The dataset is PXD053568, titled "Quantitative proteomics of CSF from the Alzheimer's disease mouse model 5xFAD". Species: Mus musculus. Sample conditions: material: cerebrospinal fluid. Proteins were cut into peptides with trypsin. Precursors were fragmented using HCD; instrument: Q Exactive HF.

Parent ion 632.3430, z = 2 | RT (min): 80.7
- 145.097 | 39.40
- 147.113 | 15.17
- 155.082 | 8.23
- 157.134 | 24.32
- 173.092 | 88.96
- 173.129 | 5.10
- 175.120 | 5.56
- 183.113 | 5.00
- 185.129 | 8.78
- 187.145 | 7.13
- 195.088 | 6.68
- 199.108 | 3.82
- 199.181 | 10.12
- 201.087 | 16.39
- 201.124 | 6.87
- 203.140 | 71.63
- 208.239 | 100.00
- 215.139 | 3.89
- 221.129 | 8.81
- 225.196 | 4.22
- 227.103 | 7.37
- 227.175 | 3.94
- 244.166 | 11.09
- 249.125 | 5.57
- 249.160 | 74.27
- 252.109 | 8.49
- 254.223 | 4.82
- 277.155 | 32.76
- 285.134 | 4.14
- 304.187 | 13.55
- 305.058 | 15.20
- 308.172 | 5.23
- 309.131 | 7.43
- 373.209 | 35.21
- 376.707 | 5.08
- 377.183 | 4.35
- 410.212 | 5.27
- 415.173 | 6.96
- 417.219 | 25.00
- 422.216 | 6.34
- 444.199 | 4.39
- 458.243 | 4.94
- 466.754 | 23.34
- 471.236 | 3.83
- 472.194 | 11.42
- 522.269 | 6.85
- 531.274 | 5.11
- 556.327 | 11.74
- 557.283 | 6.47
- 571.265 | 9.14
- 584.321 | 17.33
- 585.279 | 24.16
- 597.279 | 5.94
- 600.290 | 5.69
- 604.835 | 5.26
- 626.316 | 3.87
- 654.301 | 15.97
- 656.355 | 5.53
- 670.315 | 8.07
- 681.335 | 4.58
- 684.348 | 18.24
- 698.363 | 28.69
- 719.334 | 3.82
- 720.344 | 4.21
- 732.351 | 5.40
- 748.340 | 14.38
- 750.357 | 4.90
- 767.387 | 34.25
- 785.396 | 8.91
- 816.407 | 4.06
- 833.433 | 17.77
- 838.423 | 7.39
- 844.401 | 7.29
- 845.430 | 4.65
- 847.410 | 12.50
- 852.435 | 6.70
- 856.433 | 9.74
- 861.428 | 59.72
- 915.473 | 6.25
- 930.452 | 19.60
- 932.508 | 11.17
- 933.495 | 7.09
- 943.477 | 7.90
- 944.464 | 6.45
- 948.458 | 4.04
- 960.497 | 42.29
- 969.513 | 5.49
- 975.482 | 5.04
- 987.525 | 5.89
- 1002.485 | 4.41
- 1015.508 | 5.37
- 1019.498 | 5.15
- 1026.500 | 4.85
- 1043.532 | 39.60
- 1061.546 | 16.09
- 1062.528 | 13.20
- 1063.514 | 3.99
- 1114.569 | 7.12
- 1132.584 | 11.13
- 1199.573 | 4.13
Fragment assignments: 185.129 y2-H2O, 203.140 y2, 249.160 a2, 277.155 b2, 304.187 y3, 308.172 int LGH, 309.131 int GHN, 377.183 int NYV, 415.173 int HNY, 422.216 b7-H2O(2+), 471.236 int YLGH, 472.194 int GHNY, 522.269 b9-H2O(2+), 531.274 b9(2+), 556.327 a5, 584.321 b5, 681.335 b6-NH3, 698.363 b6, 833.433 a7, 844.401 b7-NH3, 856.433 y8-H2O, 861.428 b7, 943.477 b8-NH3, 960.497 b8, 969.513 y9-H2O, 987.525 y9, 1043.532 b9-H2O, 1061.546 b9, 1114.569 b10-H2O, 1132.584 b10
Best match: LYLGHNYVTAI
Certainty: high, 99%
PTMs: none; Molecular formula: C60H90N14O16; Calculated monoisotopic mass: 1262.6659 Da; Mass error: +4.4 ppm; Bonds covered: 7 of 10; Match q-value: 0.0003; Source protein: Serotransferrin (Tf, Q921I1); Location: 332-342; Order taken from the database: L1-Y2, L3-H5